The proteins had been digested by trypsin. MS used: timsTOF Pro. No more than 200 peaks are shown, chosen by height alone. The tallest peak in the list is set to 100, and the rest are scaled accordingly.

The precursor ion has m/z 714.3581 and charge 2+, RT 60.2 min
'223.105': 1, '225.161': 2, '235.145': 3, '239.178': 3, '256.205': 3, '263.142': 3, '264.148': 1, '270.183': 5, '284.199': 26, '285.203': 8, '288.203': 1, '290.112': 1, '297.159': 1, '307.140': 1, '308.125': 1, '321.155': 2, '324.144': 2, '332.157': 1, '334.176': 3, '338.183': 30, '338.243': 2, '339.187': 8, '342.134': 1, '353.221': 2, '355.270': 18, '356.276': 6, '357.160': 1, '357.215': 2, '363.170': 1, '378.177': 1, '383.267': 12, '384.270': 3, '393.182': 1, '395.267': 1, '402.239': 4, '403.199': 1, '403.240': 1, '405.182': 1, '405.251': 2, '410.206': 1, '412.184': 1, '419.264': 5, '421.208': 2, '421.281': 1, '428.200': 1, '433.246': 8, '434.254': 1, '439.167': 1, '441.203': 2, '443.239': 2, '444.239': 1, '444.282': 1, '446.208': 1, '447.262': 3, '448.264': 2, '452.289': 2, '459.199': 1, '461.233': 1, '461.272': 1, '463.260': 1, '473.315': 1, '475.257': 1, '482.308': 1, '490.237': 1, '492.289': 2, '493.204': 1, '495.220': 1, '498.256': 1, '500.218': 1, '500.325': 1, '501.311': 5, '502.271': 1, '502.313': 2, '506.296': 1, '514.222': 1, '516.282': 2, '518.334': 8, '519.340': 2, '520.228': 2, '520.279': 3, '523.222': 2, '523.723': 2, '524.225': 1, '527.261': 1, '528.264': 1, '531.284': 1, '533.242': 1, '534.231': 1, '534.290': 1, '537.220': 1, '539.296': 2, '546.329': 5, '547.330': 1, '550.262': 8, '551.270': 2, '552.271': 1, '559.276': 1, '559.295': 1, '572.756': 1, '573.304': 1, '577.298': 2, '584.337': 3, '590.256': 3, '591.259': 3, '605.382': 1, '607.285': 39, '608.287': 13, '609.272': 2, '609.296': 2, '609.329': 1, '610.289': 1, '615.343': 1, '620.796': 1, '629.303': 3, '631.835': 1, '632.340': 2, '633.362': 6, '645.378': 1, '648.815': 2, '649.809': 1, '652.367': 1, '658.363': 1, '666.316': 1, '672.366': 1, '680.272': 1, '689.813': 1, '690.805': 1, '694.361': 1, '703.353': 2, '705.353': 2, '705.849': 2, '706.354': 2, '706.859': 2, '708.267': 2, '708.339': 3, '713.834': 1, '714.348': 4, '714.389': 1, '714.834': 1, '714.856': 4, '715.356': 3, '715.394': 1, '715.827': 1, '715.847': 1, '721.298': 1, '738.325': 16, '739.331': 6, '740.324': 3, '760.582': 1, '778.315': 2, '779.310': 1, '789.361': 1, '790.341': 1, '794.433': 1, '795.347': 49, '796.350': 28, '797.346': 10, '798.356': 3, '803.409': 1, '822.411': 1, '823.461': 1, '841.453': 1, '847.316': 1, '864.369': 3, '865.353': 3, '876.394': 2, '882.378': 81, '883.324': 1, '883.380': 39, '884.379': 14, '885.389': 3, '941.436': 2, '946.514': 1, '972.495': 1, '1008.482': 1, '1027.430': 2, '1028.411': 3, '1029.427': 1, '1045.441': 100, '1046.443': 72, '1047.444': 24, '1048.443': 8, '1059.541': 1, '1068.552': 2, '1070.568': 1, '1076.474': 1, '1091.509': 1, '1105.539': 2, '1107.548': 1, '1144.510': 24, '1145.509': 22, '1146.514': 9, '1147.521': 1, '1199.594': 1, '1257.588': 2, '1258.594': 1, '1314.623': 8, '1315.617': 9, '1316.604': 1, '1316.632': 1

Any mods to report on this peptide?
None.

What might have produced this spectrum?
IGLVYSGMGPDYR
Posterior probability: 99%

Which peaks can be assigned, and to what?
338.183 [y2], 550.262 [y4], 607.285 [y5], 738.325 [y6], 795.347 [y7], 882.378 [y8], 1045.441 [y9], 523.222 [y9^2], 1144.510 [y10], 572.756 [y10^2], 1257.588 [y11], 629.303 [y11^2], 1314.623 [y12], 284.199 [b3], 383.267 [b4], 546.329 [b5], 633.362 [b6], 321.155 [y2-NH3], 590.256 [y5-NH3], 721.298 [y6-NH3], 778.315 [y7-NH3], 864.369 [y8-H2O], 865.353 [y8-NH3], 1027.430 [y9-H2O], 1028.411 [y9-NH3], 514.222 [y9-H2O^2], 672.366 [b7-H2O], 803.409 [b8-H2O], 256.205 [a3], 355.270 [a4], 518.334 [a5], 705.353 [precursor-H2O^2], 270.183 [int(GLV)], 290.112 [int(YSG-H2O)], 308.125 [int(YSG)], 433.246 [int(GLVY)], 439.167 [int(YSGM)], 285.203 [b3+i], 339.187 [y2+i], 356.276 [a4+i], 384.270 [b4+i], 519.340 [a5+i], 523.723 [y9^2+i], 524.225 [y9^2+2i], 547.330 [b5+i], 551.270 [y4+i], 552.271 [y4+2i], 608.287 [y5+i], 609.296 [y5+2i], 705.849 [precursor-H2O^2+i], 706.354 [precursor-H2O^2+2i], 706.859 [precursor-H2O^2+3i], 739.331 [y6+i], 796.350 [y7+i], 797.346 [y7+2i], 798.356 [y7+3i], 883.380 [y8+i], 884.379 [y8+2i], 885.389 [y8+3i], 1046.443 [y9+i], 1047.444 [y9+2i], 1048.443 [y9+3i], 1145.509 [y10+i], 1146.514 [y10+2i], 1147.521 [y10+3i], 1258.594 [y11+i], 1315.617 [y12+i], 1316.632 [y12+2i]

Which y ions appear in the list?
y2, y4, y5, y6, y7, y8, y9, y10, y11 and y12.